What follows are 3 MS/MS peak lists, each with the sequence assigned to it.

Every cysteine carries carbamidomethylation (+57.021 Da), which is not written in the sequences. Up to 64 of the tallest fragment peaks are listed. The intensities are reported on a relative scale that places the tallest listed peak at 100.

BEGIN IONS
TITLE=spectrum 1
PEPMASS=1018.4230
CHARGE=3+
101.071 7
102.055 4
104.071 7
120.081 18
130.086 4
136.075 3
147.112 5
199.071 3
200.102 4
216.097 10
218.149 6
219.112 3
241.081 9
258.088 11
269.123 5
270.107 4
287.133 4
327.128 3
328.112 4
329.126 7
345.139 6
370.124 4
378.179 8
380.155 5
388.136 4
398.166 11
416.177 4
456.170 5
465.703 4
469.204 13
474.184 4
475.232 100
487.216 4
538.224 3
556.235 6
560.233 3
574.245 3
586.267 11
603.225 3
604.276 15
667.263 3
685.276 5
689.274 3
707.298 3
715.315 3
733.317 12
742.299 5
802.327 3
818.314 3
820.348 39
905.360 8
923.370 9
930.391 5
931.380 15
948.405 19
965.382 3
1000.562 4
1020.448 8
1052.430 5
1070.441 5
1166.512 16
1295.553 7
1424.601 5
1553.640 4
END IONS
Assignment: EGTQASEGYFSQSQEEEFAQSEEPCAK (prob. 0.99)
Annotation: y1 at 147.112 | y2 at 218.149 | y3 at 378.179 | y4 at 475.232 | y5 at 604.276 | y6 at 733.317 | y7 at 820.348 | y8 at 948.405 | y10 at 1166.512 | y11 at 1295.553 | y12 at 1424.601 | y13 at 1553.640 | b4 at 416.177 | b5 at 487.216 | b6 at 574.245 | b9 at 923.370 | b10 at 1070.441 | y1-NH3 at 130.086 | y5-H2O at 586.267 | y8-H2O at 930.391 | y8-NH3 at 931.380 | y8-H2O++ at 465.703 | b3-H2O at 270.107 | b4-H2O at 398.166 | b5-H2O at 469.204 | b6-H2O at 556.235 | b7-H2O at 685.276 | b8-H2O at 742.299 | b9-H2O at 905.360 | b10-H2O at 1052.430 | a1 at 102.055 | internal QA at 200.102 | internal SQ at 216.097 | internal FA at 219.112 | internal PC at 258.088 | internal GTQ-H2O at 269.123 | internal GTQ at 287.133 | internal SQE-H2O at 327.128 | internal PCA at 329.126 | internal SQE at 345.139 | internal EEE-H2O at 370.124 | internal EEE at 388.136 | internal SQEE at 474.184 | Q immonium at 101.071 | F immonium at 120.081 | Y immonium at 136.075

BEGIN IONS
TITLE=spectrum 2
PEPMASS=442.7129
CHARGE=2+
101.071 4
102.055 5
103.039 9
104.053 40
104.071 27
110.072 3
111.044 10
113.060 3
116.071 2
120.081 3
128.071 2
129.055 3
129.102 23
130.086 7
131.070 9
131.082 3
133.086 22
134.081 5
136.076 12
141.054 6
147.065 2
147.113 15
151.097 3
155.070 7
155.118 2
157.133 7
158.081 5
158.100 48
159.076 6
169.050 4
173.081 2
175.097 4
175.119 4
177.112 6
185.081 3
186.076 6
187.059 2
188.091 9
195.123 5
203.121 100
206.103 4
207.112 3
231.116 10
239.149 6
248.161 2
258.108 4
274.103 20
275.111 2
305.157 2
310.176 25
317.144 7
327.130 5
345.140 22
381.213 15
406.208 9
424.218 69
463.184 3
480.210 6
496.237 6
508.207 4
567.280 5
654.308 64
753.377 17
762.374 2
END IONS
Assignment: MVSADAYK (prob. 0.99)
Annotation: y1 at 147.113 | y2 at 310.176 | y3 at 381.213 | y4 at 496.237 | y5 at 567.280 | y6 at 654.308 | y7 at 753.377 | b2 at 231.116 | y1-H2O at 129.102 | y1-NH3 at 130.086 | a2 at 203.121 | internal SA-CO at 131.082 | internal SA at 159.076 | internal ADA at 258.108 | internal SAD at 274.103 | internal SADA at 345.140 | M immonium at 104.053 | Y immonium at 136.076

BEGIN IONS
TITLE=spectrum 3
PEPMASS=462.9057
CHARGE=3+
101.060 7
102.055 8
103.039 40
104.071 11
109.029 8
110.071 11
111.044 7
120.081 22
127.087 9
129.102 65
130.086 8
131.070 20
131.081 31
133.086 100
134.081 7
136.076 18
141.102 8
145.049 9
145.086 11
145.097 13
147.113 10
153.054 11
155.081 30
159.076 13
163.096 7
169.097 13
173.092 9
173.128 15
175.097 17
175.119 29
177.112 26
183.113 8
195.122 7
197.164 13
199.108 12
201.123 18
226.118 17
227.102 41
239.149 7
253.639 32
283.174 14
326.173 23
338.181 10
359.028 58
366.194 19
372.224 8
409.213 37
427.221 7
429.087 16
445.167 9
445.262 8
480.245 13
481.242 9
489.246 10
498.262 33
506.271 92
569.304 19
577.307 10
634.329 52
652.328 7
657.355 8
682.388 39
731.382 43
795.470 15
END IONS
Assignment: SAPEVTAPGAPAYR (prob. 0.99)
Annotation: y1 at 175.119 | y2 at 338.181 | y4 at 506.271 | y4++ at 253.639 | y5 at 577.307 | y6 at 634.329 | y7 at 731.382 | y7++ at 366.194 | b2 at 159.076 | y4-NH3 at 489.246 | a2 at 131.081 | internal APG at 226.118 | internal PEV at 326.173 | internal PEVT at 427.221 | E immonium at 102.055 | Y immonium at 136.076

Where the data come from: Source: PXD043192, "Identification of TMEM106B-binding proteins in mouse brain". Sample origin: Mus musculus. Sample conditions: material: brain; extract: anti-TMEM106B immunoprecipitate. The protease used was trypsin. Acquired on Q Exactive.